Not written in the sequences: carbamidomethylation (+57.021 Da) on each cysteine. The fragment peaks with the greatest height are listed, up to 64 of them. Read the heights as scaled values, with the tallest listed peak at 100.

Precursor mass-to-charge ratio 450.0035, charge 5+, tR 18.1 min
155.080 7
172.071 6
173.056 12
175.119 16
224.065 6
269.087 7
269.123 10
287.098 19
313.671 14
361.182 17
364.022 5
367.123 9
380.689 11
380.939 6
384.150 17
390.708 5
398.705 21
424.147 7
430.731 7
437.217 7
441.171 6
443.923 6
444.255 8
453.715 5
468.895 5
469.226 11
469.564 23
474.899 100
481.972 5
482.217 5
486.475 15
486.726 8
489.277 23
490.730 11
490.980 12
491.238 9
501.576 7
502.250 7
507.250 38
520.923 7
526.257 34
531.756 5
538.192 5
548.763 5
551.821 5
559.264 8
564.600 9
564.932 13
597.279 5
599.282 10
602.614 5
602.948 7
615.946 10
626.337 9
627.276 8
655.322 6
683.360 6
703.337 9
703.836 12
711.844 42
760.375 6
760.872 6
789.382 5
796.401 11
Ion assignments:
y1 +R 175.119
y3 +GE 361.182
y4 +K 489.277
y5 +H 626.337
y5++ 313.671
y6 +G 683.360
y7 +P(ox) 796.401
y7++ 398.705
y10++ +DGQ 548.763
y12++ +GR 655.322
y12+++ 437.217
y13++ +P(ox) 711.844
y13+++ 474.899
y14++ +P 760.375
y14+++ 507.250
y15+++ +G 526.257
y16+++ +D 564.600
y17+++ +N 602.614
b2 +DG 173.056
b3 +N 287.098
b4 +P 384.150
b5 +G 441.171
y13-NH3++ 703.337
b3-H2O 269.087
b4-NH3 367.123
b5-NH3 424.147
b6-NH3 538.192
PG internal 155.080
GN internal 172.071
GNP internal 269.123
y16+++ isotope 564.932
y17+++ isotope 602.948
y13-NH3++ isotope 703.836
y14++ isotope 760.872
Potential peptides:
1) DGNPGNDGPP(ox)GRDGQP(ox)GHKGER (prob. 70%)

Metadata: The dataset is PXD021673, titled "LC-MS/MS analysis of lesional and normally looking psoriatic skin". The sample was sourced from Homo sapiens. Proteins were digested with trypsin. For these measurements the instrument was Q Exactive and fragmentation was done by HCD.